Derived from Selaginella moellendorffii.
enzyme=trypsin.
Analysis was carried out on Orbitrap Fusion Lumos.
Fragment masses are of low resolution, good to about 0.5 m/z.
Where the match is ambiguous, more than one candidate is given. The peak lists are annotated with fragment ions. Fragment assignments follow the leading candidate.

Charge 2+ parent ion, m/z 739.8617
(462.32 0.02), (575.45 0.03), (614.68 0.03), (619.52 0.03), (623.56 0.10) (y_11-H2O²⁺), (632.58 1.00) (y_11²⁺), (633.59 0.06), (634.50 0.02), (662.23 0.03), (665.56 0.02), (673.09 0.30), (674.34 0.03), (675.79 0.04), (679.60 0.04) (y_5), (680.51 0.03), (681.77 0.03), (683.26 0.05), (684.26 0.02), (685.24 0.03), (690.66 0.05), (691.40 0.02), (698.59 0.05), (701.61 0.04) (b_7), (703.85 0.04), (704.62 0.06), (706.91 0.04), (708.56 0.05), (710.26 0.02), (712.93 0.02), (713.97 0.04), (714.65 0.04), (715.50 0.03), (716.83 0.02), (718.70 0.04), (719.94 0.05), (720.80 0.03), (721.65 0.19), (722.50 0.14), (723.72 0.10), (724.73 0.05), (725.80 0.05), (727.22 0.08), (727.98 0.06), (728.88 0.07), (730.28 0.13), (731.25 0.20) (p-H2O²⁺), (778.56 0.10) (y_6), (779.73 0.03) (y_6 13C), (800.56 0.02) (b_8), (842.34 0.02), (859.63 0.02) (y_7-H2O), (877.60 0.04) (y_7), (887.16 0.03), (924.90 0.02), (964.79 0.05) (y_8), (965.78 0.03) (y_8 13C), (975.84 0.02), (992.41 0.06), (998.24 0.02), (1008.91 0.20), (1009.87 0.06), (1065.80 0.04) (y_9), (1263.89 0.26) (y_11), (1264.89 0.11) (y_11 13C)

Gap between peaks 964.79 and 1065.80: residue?
Measured gap 101.01 versus residue mass 101.05: a match to threonine (T).

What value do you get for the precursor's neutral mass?
The expression (m/z − 1.00728) × 2 evaluates to 1477.709 Da.

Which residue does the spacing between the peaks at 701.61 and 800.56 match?
Here the gap is 98.95, a match for valine (V) with its residue mass of 99.07.

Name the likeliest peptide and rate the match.
- SQPTTSVVM[Oxidation]EEVR, probability 0.99